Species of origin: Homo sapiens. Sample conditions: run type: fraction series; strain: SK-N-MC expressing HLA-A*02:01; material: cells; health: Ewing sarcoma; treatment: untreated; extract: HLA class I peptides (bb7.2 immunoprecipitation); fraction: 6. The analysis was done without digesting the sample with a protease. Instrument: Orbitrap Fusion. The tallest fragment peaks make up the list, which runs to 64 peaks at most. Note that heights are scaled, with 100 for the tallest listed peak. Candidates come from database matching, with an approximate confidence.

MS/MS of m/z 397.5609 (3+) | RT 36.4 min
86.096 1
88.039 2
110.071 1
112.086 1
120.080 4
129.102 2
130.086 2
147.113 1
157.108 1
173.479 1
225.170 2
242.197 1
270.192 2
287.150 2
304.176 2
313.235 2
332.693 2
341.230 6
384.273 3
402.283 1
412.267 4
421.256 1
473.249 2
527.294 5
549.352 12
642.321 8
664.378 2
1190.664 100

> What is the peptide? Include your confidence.
RLAADDFRVK
Posterior probability: 0.99

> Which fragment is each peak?
m/z 147.113: y1+
m/z 402.283: y3+
m/z 549.352: y4+
m/z 664.378: y5+
m/z 332.693: y5++
m/z 270.192: b2+
m/z 341.230: b3+
m/z 412.267: b4+
m/z 527.294: b5+
m/z 642.321: b6+
m/z 473.249: b8++
m/z 129.102: y1-H2O+
m/z 130.086: y1-NH3+
m/z 384.273: y3-H2O+
m/z 242.197: a2+
m/z 313.235: a3+
m/z 1190.664: prec+
m/z 86.096: immonium L/I
m/z 88.039: immonium D
m/z 112.086: immonium R-NH3
m/z 120.080: immonium F

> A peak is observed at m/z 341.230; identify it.
mz=341.230; ion=b3+; description=the first 3 residues (RLA), charge 1+

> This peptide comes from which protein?
Keratin, type I cytoskeletal 18 (KRT18, P05783), residues 158 to 167.

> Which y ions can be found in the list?
y1, y3, y4 and y5.